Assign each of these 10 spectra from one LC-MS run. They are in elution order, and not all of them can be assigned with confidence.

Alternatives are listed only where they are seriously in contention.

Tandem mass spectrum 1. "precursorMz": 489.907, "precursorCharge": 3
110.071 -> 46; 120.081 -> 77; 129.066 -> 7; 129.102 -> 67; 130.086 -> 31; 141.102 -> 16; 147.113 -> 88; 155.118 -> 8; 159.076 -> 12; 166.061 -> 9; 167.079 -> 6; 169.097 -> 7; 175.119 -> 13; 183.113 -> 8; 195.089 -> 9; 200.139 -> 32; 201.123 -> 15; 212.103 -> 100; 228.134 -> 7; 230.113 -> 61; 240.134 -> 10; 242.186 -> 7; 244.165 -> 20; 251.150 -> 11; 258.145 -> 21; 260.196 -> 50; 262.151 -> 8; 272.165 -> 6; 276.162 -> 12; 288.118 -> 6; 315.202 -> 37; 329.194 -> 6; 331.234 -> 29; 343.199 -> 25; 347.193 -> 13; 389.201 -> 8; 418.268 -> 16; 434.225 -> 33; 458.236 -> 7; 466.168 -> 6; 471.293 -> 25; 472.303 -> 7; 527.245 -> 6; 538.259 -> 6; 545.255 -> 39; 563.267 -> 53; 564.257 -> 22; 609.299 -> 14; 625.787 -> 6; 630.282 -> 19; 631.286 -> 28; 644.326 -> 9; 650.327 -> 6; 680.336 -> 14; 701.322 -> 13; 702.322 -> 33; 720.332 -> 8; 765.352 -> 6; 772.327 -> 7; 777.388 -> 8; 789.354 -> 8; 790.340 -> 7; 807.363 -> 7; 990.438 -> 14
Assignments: 147.113 (y1) | 347.193 (y3) | 434.225 (y4) | 545.255 (y5) | 644.326 (y6) | 990.438 (y10) | 564.257 (y11^2) | 228.134 (b2) | 129.102 (y1-H2O) | 130.086 (y1-NH3) | 258.145 (y2-H2O) | 527.245 (y5-H2O) | 720.332 (b7-NH3) | 807.363 (b8-NH3) | 200.139 (a2) | 288.118 (int(SAE)) | 110.071 (immonium H)
Sequence: NIIHGSDSVE[Dehydrated]SAEK, probability 60% or NIIHGSD[Dehydrated]SVESAEK, probability 10% or NIIHGSDS[Dehydrated]VESAEK, probability 5% or NIIHGS[Dehydrated]DSVESAEK, probability 5% or other, probability 20%

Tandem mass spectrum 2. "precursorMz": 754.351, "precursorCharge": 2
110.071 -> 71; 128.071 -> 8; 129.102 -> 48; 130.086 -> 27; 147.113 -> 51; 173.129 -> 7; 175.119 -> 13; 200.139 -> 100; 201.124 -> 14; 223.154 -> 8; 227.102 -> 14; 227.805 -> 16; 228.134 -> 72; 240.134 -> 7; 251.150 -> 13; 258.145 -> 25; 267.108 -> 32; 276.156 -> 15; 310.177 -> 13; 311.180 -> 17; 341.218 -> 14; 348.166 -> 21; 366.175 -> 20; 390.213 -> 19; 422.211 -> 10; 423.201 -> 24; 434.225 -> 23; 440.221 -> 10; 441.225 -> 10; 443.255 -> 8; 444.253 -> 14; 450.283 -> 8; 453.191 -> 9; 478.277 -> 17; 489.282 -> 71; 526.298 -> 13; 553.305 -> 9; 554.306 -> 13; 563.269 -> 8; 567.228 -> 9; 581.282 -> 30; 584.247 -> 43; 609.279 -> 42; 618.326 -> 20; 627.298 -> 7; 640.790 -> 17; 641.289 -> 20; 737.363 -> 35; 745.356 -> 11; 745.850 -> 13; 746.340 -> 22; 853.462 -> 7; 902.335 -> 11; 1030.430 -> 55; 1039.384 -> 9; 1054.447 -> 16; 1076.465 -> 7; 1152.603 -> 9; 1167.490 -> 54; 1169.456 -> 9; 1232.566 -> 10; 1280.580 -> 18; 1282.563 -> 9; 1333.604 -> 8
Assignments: 147.113 (y1) | 276.156 (y2) | 434.225 (y4) | 1030.430 (y10) | 1167.490 (y11) | 584.247 (y11^2) | 1280.580 (y12) | 640.790 (y12^2) | 228.134 (b2) | 341.218 (b3) | 478.277 (b4) | 737.363 (b7) | 1232.566 (b12) | 129.102 (y1-H2O) | 130.086 (y1-NH3) | 258.145 (y2-H2O) | 200.139 (a2) | 450.283 (a4) | 745.356 (precursor-H2O^2) | 223.154 (int(IH-CO)) | 251.150 (int(IH)) | 110.071 (immonium H) | 641.289 (y12^2 iso1)
Sequence: NIIHGSDSVESAEK plus a sodium ion in place of a proton (+21.982 Da), site not determined, probability 90%

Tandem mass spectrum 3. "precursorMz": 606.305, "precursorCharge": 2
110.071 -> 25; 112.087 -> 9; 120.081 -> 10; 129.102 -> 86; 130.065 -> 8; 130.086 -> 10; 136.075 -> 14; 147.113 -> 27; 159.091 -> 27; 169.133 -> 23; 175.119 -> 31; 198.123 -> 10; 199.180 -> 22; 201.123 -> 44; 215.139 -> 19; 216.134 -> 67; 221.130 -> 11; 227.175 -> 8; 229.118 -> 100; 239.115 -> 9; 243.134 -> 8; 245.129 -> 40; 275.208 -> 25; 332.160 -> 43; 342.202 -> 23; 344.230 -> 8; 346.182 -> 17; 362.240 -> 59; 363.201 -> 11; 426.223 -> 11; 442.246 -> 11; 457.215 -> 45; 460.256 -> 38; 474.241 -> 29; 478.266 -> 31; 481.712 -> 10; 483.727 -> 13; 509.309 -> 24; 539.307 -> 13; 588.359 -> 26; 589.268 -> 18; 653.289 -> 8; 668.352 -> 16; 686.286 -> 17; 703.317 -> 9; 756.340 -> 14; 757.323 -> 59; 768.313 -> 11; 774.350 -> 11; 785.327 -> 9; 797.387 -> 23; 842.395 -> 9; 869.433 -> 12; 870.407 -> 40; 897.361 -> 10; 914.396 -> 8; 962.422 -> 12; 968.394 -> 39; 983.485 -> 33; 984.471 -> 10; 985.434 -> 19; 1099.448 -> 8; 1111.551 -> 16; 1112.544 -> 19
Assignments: none made
Sequence: no peptide assigned

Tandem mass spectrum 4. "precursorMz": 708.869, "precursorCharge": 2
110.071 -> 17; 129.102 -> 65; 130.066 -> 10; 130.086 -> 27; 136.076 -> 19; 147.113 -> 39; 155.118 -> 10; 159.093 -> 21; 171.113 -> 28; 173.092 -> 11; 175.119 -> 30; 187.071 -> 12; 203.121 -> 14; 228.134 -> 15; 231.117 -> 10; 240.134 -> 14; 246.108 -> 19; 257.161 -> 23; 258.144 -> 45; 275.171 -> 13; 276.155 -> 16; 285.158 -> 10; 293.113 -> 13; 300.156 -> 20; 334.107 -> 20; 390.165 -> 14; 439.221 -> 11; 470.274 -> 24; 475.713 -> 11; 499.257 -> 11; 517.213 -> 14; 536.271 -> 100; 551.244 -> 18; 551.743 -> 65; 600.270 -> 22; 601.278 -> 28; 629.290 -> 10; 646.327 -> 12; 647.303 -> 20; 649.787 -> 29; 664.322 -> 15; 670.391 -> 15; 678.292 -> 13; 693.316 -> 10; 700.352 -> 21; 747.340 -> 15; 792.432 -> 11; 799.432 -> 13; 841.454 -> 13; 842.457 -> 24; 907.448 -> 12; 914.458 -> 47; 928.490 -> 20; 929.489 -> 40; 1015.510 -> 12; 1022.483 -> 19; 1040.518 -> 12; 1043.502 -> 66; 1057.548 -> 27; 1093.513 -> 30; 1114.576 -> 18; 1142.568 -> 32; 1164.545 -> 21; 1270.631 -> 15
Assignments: 147.113 (y1) | 275.171 (y2) | 470.274 (b4) | 670.391 (b6) | 799.432 (b7) | 914.458 (b8) | 1043.502 (b9) | 1142.568 (b10) | 1270.631 (b11) | 129.102 (y1-H2O) | 130.086 (y1-NH3) | 257.161 (y2-H2O) | 258.144 (y2-NH3) | 601.278 (y5-NH3) | 1015.510 (a9) | 1114.576 (a10) | 700.352 (precursor-NH3^2)
Sequence: RVVDSIEDEVQK, probability 99%
Formula: C59H101N17O23; Matched intensity: 35%; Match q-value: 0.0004

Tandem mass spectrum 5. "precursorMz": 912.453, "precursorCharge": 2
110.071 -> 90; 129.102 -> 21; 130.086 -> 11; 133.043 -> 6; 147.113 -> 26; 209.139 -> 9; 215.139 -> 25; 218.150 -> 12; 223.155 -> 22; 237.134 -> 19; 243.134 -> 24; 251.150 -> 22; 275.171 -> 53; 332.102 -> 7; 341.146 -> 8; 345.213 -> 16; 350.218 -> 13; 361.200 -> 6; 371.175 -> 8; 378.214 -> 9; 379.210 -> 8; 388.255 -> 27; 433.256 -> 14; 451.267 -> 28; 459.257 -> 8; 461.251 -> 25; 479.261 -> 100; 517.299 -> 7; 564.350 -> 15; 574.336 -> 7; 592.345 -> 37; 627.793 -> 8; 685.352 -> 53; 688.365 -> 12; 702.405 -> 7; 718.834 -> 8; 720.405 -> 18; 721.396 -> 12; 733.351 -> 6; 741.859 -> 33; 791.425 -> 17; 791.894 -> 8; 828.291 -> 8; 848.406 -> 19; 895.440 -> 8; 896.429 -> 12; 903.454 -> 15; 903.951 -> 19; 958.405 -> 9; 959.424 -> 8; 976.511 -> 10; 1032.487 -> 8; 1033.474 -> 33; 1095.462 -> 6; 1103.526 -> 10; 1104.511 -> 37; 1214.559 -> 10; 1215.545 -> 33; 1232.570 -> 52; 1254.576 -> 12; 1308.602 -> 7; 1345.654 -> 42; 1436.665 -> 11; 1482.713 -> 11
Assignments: 147.113 (y1) | 218.150 (y2) | 275.171 (y3) | 388.255 (y4) | 517.299 (y5) | 688.365 (y7) | 1033.474 (y10) | 1104.511 (y11) | 1232.570 (y12) | 1345.654 (y13) | 1482.713 (y14) | 741.859 (y14^2) | 243.134 (b2) | 479.261 (b4) | 592.345 (b5) | 720.405 (b6) | 1436.665 (b13) | 718.834 (b13^2) | 129.102 (y1-H2O) | 130.086 (y1-NH3) | 959.424 (y9-NH3) | 1215.545 (y12-NH3) | 733.351 (y14-NH3^2) | 461.251 (b4-H2O) | 574.336 (b5-H2O) | 215.139 (a2) | 451.267 (a4) | 564.350 (a5) | 903.454 (precursor-H2O^2) | 903.951 (precursor-NH3^2) | 209.139 (int(VH-CO)) | 223.155 (int(HI-CO)) | 237.134 (int(VH)) | 251.150 (int(HI)) | 332.102 (int(C[Carbamidomethyl]GN)) | 350.218 (int(IVH)) | 379.210 (int(HIQ)) | 110.071 (immonium H) | 133.043 (immonium C(cam))
Sequence: EIVHIQAGQC[Carbamidomethyl]GNQ[Deamidated]IGAK, probability 40% or EIVHLQAGQC[Carbamidomethyl]GNQ[Deamidated]IGAK, probability 40% or EIVHIQAGQC[Carbamidomethyl]GN[Deamidated]QIGAK, probability 20%

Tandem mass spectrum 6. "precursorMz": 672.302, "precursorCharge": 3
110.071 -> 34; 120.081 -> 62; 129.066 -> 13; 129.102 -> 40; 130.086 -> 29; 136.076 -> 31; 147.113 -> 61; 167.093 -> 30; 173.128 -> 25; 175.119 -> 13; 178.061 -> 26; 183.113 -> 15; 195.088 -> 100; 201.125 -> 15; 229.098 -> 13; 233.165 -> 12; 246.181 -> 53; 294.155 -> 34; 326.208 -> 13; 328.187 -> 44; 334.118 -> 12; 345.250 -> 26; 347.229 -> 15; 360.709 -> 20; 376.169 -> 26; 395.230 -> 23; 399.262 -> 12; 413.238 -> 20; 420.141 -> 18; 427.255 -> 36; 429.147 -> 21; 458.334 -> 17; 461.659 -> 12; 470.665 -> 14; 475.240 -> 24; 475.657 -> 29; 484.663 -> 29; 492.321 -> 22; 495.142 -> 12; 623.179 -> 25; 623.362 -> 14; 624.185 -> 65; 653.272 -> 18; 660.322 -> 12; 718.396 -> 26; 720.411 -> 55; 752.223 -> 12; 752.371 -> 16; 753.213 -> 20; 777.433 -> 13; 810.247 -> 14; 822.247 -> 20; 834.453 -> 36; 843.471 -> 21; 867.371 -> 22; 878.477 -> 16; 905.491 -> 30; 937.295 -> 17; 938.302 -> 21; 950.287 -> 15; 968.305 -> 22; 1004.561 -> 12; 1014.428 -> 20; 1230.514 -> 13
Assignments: 147.113 (y1) | 246.181 (y2) | 345.250 (y3) | 173.128 (y3^2) | 492.321 (y4) | 623.362 (y5) | 720.411 (y6) | 360.709 (y6^2) | 878.477 (y8) | 195.088 (b2) | 294.155 (b3) | 623.179 (b5) | 752.223 (b6) | 129.102 (y1-H2O) | 130.086 (y1-NH3) | 950.287 (b8-NH3) | 167.093 (a2) | 376.169 (int(PMF)) | 475.240 (int(PMFV)) | 110.071 (immonium H) | 120.081 (immonium F)
Sequence: GHVFEESQVAGTPMFVVK plus an iron(III) ion in place of three protons (+52.911 Da), site not determined, probability 90%

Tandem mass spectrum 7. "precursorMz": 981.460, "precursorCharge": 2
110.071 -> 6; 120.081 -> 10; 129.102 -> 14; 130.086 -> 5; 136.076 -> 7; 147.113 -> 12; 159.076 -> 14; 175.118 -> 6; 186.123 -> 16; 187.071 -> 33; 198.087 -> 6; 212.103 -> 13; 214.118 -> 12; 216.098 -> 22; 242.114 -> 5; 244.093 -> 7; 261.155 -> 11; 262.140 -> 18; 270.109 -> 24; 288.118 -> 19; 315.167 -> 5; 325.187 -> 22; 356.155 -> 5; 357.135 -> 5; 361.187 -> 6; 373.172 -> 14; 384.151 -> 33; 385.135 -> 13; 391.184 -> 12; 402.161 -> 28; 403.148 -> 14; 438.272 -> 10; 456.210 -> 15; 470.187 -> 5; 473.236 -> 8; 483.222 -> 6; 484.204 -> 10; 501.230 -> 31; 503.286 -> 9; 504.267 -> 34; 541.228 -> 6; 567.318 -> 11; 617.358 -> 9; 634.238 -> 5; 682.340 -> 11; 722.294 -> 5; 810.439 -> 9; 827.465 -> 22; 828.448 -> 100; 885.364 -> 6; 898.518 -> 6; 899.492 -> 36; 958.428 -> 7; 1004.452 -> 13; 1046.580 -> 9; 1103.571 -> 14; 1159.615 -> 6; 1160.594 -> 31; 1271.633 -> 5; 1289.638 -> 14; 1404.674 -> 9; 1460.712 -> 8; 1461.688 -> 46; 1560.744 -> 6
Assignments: 147.113 (y1) | 262.140 (y2) | 391.184 (y3) | 504.267 (y4) | 617.358 (y5) | 828.448 (y7) | 899.492 (y8) | 1103.571 (y10) | 1160.594 (y11) | 1289.638 (y12) | 1404.674 (y13) | 1461.688 (y14) | 1560.744 (y15) | 187.071 (b2) | 288.118 (b3) | 402.161 (b4) | 501.230 (b5) | 129.102 (y1-H2O) | 130.086 (y1-NH3) | 373.172 (y3-H2O) | 810.439 (y7-H2O) | 1271.633 (y12-H2O) | 270.109 (b3-H2O) | 384.151 (b4-H2O) | 385.135 (b4-NH3) | 483.222 (b5-H2O) | 484.204 (b5-NH3) | 541.228 (b6-NH3) | 159.076 (a2) | 473.236 (a5) | 186.123 (int(NV-CO)) | 198.087 (int(TN-H2O)) | 212.103 (int(PN)) | 214.118 (int(NV)) | 216.098 (int(TN)) | 244.093 (int(EGG)) | 315.167 (int(TNV)) | 325.187 (int(PNI)) | 438.272 (int(PNIL)) | 567.318 (int(PNILE)) | 682.340 (int(PNILEN[Deamidated])) | 120.081 (immonium F)
Sequence: DATNVGDEGGFAPNILEN[Deamidated]K, probability 98%
Formula: C83H128N22O33; Matched intensity: 81%; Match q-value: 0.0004

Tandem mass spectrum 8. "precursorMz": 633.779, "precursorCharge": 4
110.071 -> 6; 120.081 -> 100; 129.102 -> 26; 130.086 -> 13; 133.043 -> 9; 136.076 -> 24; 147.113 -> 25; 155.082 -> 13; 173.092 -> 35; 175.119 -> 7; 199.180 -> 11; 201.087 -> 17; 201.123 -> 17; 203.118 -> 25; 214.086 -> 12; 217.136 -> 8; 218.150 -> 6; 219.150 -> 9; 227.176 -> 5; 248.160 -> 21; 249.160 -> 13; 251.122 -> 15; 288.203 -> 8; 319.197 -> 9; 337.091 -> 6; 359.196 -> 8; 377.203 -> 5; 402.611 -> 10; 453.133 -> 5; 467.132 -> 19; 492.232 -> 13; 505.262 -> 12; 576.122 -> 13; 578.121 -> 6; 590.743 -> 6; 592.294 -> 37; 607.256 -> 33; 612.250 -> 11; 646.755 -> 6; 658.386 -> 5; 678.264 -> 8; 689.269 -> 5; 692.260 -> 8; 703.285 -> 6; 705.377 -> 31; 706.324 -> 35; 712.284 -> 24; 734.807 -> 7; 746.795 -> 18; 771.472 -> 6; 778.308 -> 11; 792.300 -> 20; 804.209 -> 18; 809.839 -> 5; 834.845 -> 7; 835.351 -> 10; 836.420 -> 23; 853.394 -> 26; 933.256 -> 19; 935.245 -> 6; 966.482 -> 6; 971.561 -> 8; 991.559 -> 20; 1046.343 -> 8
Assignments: 147.113 (y1) | 218.150 (y2) | 319.197 (y3) | 505.262 (y5) | 592.294 (y6) | 705.377 (y7) | 836.420 (y8) | 809.839 (y15^2) | 201.087 (b2) | 129.102 (y1-H2O) | 130.086 (y1-NH3) | 201.123 (y2-NH3) | 173.092 (a2) | 133.043 (immonium C(cam))
Sequence: AEGSDVANAVLDGADC[Carbamidomethyl]IMLSGETAK with a potassium ion in place of a proton (+37.956 Da) (unlocalised), probability 40% or other, probability 60%

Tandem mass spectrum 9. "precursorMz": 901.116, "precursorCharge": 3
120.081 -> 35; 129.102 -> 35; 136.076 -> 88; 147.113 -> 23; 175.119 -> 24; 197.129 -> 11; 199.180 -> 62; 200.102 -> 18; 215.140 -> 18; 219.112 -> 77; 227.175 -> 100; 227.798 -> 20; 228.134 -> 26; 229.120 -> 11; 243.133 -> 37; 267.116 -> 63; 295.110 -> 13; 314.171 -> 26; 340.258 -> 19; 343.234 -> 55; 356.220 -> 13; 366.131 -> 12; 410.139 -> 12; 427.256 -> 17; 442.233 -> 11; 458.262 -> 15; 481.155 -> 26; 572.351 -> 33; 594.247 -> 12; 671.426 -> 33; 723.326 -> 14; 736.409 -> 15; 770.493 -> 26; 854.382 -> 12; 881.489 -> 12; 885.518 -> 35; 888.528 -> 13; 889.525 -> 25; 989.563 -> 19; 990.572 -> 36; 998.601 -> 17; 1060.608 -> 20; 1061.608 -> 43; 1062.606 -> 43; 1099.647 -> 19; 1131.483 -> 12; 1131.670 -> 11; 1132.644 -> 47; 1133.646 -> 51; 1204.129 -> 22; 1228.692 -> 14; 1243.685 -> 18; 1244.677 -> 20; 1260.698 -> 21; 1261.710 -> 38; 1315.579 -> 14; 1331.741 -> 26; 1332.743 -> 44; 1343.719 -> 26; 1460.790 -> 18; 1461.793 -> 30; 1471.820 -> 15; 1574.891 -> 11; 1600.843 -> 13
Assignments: 175.119 (y1) | 572.351 (y5) | 671.426 (y6) | 770.493 (y7) | 885.518 (y8) | 998.601 (y9) | 1099.647 (y10) | 1228.692 (y11) | 1343.719 (y12) | 1471.820 (y13) | 736.409 (y13^2) | 1600.843 (y14) | 295.110 (b2) | 410.139 (b3) | 267.116 (a2) | 314.171 (int(DVV)) | 366.131 (int(DSY)) | 427.256 (int(LDVV)) | 481.155 (int(DSYD)) | 136.076 (immonium Y)
Sequence: YMDSYDIVLEKDETLDVVNGLLR picked at isotope +1, probability 99%
Formula: C119H190N28O41S; Matched intensity: 30%; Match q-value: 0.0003

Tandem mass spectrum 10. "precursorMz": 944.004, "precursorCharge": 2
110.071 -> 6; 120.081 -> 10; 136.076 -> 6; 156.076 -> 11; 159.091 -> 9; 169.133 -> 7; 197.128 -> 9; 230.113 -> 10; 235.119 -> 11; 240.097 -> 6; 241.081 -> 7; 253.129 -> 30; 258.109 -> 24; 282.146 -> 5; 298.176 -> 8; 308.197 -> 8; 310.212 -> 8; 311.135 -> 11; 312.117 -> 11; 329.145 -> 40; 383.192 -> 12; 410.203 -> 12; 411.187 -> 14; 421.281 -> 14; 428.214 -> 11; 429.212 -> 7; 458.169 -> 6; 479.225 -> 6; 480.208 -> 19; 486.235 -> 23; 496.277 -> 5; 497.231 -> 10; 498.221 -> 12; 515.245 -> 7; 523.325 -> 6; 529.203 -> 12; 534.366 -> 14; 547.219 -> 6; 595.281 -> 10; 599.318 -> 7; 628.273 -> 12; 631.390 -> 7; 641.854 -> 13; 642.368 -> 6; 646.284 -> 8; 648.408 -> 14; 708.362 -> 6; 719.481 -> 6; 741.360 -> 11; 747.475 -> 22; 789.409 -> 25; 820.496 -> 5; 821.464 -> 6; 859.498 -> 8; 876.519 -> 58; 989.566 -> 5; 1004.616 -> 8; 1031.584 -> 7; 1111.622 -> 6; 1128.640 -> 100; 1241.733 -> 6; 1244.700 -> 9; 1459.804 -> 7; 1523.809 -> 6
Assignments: 156.076 (y1) | 253.129 (y2) | 595.281 (y5) | 708.362 (y6) | 821.464 (y7) | 1031.584 (y9) | 1128.640 (y10) | 1241.733 (y11) | 1459.804 (y13) | 258.109 (b2) | 329.145 (b3) | 428.214 (b4) | 515.245 (b5) | 646.284 (b6) | 235.119 (y2-H2O) | 1111.622 (y10-NH3) | 240.097 (b2-H2O) | 241.081 (b2-NH3) | 311.135 (b3-H2O) | 312.117 (b3-NH3) | 410.203 (b4-H2O) | 411.187 (b4-NH3) | 497.231 (b5-H2O) | 498.221 (b5-NH3) | 628.273 (b6-H2O) | 741.360 (b7-H2O) | 230.113 (a2) | 308.197 (int(IPP)) | 421.281 (int(IPPL)) | 534.366 (int(PPLLL)) | 648.408 (int(PPLLLN)) | 110.071 (immonium H)
Sequence: QEAVSMIPPLLLNVEPH, probability 99%
Formula: C85H139N21O25S; Matched intensity: 57%; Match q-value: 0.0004

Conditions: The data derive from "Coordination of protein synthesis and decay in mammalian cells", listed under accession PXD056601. Sample species: Mus musculus. Peptides were generated by digestion with trypsin. These are HCD spectra acquired on Orbitrap Exploris 480.